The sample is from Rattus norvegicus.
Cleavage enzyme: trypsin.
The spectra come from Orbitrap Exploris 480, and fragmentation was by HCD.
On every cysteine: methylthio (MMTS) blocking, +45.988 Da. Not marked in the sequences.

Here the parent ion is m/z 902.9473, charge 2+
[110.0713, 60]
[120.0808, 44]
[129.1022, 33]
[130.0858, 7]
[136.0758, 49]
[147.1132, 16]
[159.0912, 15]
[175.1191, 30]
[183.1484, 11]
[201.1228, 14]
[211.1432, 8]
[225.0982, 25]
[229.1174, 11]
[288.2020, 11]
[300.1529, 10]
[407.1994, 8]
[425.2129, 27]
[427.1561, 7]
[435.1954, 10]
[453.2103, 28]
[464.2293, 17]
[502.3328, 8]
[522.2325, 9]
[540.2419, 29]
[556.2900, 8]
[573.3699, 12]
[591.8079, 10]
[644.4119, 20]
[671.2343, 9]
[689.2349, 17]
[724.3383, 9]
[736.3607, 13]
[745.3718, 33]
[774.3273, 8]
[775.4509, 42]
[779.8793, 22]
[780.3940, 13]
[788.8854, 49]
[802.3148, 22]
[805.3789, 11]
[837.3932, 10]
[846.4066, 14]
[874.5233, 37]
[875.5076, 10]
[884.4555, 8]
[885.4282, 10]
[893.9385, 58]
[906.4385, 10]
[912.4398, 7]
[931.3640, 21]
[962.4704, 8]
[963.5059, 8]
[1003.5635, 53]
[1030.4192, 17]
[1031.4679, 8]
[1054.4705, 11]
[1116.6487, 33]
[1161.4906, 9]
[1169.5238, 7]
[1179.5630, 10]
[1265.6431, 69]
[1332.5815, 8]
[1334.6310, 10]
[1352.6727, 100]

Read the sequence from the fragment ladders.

Precursor: m/z 902.9473; charge: 2+; neutral mass: 1803.880 Da.

Series: y; read from: C-terminus; start: water plus a proton (19.018):
y1 175.1191: +156.1013 = R
y2 288.2020: +113.0829 = L/I
y4 502.3328: +214.1308 = a mass that would fit L/I + T
y5 573.3699: +71.0371 = A
y6 644.4119: +71.0420 = A
y7 775.4509: +131.0390 = M
y8 874.5233: +99.0724 = V
y9 1003.5635: +129.0402 = E
y10 1116.6487: +113.0852 = L/I
y11 1265.6431: +148.9944 = C(+45.99)
y12 1352.6727: +87.0296 = S
From the final y ion to the whole peptide (MH+): 452.21 = an unread stretch

b series from the N-terminal end, starting value H+ (1.007):
b2 229.1174: +228.1101 = a mass that would fit D + L/I, or E + V, or M + P
b4 453.2103: +224.0929 = a mass that would fit H + S
b5 540.2419: +87.0316 = S
b6 689.2349: +148.9930 = C(+45.99)
b7 802.3148: +113.0799 = L/I
b8 931.3640: +129.0492 = E
b9 1030.4192: +99.0552 = V

So far the sequence reads (228.1101 Da)(224.0929 Da)SCLEVMAA(214.1308 Da)LR, with masses in place of the unread parts. I and L are not distinguished.

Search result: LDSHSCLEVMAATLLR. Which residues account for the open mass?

The gap of 228.1101 is LD, calculated 228.111.
The gap of 224.0929 is SH, calculated 224.091.
The gap of 214.1308 is TL, calculated 214.132.
The peptide's calculated mass is 1803.868 Da.

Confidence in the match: 99%
What each peak is: {"110.0713": "H immonium", "175.1191": "y1", "201.1228": "a2", "225.0982": "internal SH", "229.1174": "b2", "288.2020": "y2", "425.2129": "a4", "427.1561": "internal DSHS", "435.1954": "b4-18", "453.2103": "b4", "502.3328": "y4", "522.2325": "b5-18", "540.2419": "b5", "573.3699": "y5", "644.4119": "y6", "671.2343": "b6-18", "689.2349": "b6", "736.3607": "y13-18^2+", "745.3718": "y13^2+", "774.3273": "a7", "775.4509": "y7", "779.8793": "y14-18^2+", "788.8854": "y14^2+", "802.3148": "b7", "837.3932": "y15-18^2+", "846.4066": "y15^2+", "874.5233": "y8", "893.9385": "precursor-18^2+", "931.3640": "b8", "1003.5635": "y9", "1030.4192": "b9", "1116.6487": "y10", "1161.4906": "b10", "1265.6431": "y11", "1352.6727": "y12"}